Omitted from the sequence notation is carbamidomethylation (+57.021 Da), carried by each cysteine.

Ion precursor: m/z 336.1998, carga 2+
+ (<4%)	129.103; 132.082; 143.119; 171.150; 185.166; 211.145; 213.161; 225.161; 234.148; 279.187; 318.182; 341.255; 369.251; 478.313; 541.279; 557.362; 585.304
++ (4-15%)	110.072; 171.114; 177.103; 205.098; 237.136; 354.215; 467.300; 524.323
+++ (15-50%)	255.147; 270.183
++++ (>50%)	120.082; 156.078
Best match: FGIVVH
Probability: 0.98
Could also be: none
Share of listed intensity explained: 94%
Bond coverage: 5 of 5
Precursor neutral mass: 670.385 Da
What each peak is: 120.08 -> F immonium, 156.08 -> y1, 255.15 -> y2, 270.18 -> internal GIV, 110.07 -> H immonium, 524.32 -> y5, 354.22 -> y3, 177.10 -> a2, 171.11 -> internal GI, 205.10 -> b2, 237.14 -> y2-H2O, 467.30 -> y4, 143.12 -> internal GI-CO, 213.16 -> internal IV, 369.25 -> internal GIVV, 185.17 -> internal IV-CO, 318.18 -> b3

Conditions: Biological source: Homo sapiens. Ions fragmented via HCD.